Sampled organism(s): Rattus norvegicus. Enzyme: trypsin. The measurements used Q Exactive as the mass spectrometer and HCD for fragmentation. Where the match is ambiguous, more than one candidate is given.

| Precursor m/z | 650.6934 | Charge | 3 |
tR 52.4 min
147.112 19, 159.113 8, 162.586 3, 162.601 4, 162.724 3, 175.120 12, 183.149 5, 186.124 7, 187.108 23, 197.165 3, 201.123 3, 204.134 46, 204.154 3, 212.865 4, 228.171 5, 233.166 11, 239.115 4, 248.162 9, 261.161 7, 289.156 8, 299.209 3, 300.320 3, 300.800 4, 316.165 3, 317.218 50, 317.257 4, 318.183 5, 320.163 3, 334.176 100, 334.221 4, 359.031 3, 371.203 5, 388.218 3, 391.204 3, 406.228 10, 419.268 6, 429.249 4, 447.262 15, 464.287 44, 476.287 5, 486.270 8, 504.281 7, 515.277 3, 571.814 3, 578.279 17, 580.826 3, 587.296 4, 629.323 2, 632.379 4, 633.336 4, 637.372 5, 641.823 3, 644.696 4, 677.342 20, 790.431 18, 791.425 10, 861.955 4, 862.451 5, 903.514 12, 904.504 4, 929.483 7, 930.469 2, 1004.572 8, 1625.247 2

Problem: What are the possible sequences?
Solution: KVLEHTTHTLLVGDSATK (almost certain)

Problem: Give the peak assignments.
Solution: y7 677.34 | y1 147.11 | y8 790.43 | y6 578.28 | y9 903.51 | y4 406.23 | y2 248.16 | y10 1004.57 | b8-NH3 929.48 | y16²⁺ isotope 862.45 | b11²⁺ 637.37 | b2 228.17 | p-H2O³⁺ 644.70 | y16²⁺ 861.96 | b9-H2O²⁺ 515.28 | b10-H2O²⁺ 571.81 | b10²⁺ 580.83 | y4-H2O 388.22

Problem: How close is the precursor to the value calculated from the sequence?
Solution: Calc. m/z 650.6933, error +0.1 ppm.

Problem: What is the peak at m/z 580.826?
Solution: The signal at m/z 580.826 corresponds to b10²⁺, namely the first 10 residues (KVLEHTTHTL), charge 2+.

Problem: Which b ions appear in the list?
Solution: b2, b10 and b11.

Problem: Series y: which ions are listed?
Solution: y1, y2, y4, y6, y7, y8, y9, y10 and y16.